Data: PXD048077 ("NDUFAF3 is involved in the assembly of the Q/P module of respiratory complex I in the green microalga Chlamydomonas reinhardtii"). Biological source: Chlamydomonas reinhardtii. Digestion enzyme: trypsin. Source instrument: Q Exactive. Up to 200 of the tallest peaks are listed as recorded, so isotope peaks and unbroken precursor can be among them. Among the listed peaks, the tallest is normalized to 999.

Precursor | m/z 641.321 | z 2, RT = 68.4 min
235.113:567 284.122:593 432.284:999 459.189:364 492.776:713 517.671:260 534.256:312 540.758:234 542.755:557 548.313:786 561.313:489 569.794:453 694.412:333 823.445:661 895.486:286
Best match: [Gln->pyro-Glu]-QFEAEVYALTK (prob. 0.90)
PTMs: cyclisation to pyroglutamate on the N-terminus
Backbone bonds with an ion: 3 of 10
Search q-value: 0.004
Measured neutral mass: 1280.627 Da
Fragment matches: 432.284: y4, 459.189: b4, 694.412: y6, 823.445: y7